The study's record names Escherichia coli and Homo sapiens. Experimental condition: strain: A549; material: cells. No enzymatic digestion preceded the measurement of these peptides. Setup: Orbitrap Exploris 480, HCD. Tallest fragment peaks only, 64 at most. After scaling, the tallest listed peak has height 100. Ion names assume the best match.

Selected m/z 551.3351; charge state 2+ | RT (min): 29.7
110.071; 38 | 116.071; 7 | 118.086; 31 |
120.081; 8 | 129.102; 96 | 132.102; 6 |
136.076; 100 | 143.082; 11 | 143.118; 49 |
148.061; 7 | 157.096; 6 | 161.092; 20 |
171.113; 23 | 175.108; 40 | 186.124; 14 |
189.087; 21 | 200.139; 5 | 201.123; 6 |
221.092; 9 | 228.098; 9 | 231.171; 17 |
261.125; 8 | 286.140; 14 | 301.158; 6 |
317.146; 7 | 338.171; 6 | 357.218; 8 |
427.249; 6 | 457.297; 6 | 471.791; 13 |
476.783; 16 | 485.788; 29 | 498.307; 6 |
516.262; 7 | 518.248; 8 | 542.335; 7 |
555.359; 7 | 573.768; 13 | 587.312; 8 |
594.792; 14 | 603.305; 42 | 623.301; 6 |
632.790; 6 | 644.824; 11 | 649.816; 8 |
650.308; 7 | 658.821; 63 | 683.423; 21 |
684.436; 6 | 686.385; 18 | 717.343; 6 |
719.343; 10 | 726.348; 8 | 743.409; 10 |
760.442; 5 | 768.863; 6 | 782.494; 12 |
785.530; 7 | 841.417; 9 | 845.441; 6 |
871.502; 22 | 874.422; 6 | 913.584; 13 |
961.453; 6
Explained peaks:
- 132.102: y1
- 161.092: a2
- 189.087: b2
- 228.098: b3-H2O
- 231.171: y2
- 317.146: b4
- 427.249: b10-H2O++
- 457.297: y10++
- 476.783: b11-H2O++
- 485.788: b11++
- 542.335: precursor-H2O++
- 587.312: b7
- 686.385: b8
- 743.409: b9
- 785.530: y8
- 871.502: b10
- 913.584: y10
Peptide candidates:
1. STGAAKAVGKVI 0.50
2. STGAAKAVGKVL 0.50
Mass alone cannot separate the I and L versions.
Neutral mass: 1100.656 Da